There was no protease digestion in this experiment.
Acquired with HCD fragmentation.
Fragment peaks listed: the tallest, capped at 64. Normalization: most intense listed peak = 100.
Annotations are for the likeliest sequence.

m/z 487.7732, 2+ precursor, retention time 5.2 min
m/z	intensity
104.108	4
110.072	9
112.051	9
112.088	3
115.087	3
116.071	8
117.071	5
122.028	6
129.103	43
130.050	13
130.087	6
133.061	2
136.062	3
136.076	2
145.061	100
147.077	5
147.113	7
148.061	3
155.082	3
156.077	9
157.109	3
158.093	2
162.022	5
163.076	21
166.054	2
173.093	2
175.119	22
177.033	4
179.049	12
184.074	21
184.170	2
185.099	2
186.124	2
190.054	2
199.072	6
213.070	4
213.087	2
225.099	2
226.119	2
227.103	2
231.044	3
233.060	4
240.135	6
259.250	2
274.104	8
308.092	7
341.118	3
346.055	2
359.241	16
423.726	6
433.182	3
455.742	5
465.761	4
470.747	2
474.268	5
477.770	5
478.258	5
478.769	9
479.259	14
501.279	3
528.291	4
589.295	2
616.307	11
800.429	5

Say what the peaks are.
* 112.088 = imm(R-17)
* 157.109 = y1-18
* 158.093 = y1-17
* 175.119 = y1
* 359.241 = y3
* 423.726 = y7^2+
* 474.268 = y4
* 478.769 = parent-18^2+
* 479.259 = parent-17^2+
* 501.279 = b4
* 589.295 = y5
* 616.307 = b5
* 800.429 = b7

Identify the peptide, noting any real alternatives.
1. KTRDDLAR 98%

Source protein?
Glutathione S-transferase A3 (Gsta3, P30115), residues 36 to 43.

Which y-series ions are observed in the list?
y1, y3, y4, y5 and y7.